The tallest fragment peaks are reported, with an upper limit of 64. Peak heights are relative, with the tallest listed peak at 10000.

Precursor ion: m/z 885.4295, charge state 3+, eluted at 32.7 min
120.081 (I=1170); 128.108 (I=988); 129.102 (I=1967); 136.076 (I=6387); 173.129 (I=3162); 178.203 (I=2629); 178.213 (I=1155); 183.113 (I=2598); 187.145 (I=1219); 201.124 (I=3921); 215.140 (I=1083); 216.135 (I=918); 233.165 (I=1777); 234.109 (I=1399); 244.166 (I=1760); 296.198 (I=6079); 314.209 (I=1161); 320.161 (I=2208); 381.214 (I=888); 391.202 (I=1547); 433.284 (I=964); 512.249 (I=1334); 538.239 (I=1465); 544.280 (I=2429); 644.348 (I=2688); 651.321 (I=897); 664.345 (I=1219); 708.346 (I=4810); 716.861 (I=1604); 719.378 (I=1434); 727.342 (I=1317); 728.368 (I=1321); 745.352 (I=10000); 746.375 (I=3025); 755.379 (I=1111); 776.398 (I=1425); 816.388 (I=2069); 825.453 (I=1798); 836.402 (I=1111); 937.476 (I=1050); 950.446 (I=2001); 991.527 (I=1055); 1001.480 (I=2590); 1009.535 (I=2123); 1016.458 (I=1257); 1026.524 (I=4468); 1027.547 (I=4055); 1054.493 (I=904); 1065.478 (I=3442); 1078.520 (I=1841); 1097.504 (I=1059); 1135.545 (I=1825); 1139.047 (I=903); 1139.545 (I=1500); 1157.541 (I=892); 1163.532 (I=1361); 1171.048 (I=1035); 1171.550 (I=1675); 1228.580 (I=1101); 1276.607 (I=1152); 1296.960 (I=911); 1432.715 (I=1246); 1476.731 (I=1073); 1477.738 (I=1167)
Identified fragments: immonium F 120.081; y1-H2O 129.102; a2 173.129; b2-H2O 183.113; b2 201.124; y2 244.166; b3-H2O 296.198; b3 314.209; y3 391.202; y4 538.239; y6-CH4SO 644.348; y5 651.321; y6 708.346; y7 836.402; y8 950.446; y9-CH4SO 1001.480; y9 1065.478; y20++ 1097.504; y21-CH4SO++ 1139.047; y21-CH4SO++ isotope 1139.545; y21++ 1171.048; y21++ isotope 1171.550; b14 1476.731; b14 isotope 1477.738
Potential peptides:
- VTLFSDSKPLGSEDIDNQGLM[Oxidation]M[Oxidation]PK	99%
Backbone bonds with an ion: 12 of 23 | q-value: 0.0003 | Source protein: Ribosome biogenesis protein BMS1 homolog (BMS1, Q14692) | Position in protein: 392-415 | Species: Homo sapiens | Measured neutral mass: 2653.267 Da

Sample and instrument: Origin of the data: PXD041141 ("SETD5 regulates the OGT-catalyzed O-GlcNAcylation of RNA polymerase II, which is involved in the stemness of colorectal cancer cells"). The sample material stems from Homo sapiens. Conditions of this sample: material: cells; genotype: overexpression of Flag-tagged SETD5 and OGT; treatment: Thiamet-G (OGA inhibitor); extract: anti-FLAG immunoprecipitation, SETD5 gel band in-gel tryptic digest. Digestion was done with trypsin. The spectra come from Orbitrap Fusion Lumos, and fragmentation was by HCD.